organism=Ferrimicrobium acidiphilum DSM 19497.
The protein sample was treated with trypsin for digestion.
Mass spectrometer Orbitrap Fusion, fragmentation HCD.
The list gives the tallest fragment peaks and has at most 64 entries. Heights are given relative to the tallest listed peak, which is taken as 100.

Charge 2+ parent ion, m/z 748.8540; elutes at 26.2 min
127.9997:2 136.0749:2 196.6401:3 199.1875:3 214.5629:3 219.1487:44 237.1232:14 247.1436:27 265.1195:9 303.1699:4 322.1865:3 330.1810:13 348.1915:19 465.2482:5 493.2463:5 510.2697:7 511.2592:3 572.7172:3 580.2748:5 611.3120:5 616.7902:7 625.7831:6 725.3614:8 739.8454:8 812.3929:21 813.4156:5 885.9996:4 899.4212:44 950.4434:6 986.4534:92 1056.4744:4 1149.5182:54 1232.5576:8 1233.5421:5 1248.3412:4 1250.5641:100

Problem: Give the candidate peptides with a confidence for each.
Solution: FVTYSSSNTSTFR
ID confidence: 0.99

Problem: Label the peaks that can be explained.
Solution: y2 (322.1865); y4 (510.2697); y5 (611.3120); y6 (725.3614); y7 (812.3929); y8 (899.4212); y9 (986.4534); y10 (1149.5182); y11 (1250.5641); y11++ (625.7831); b2 (247.1436); b3 (348.1915); b4 (511.2592); y11-H2O (1232.5576); y11-NH3 (1233.5421); b3-H2O (330.1810); b4-H2O (493.2463); b5-H2O (580.2748); b10-H2O (1056.4744); a2 (219.1487); precursor-H2O++ (739.8454); internal-TY-CO (237.1232); internal-TY (265.1195); imm. Y (136.0749)

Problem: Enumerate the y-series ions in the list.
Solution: y2, y4, y5, y6, y7, y8, y9, y10 and y11.

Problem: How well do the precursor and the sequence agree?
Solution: Computed m/z 748.8544, giving -0.6 ppm error.

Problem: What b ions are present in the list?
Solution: b2, b3 and b4.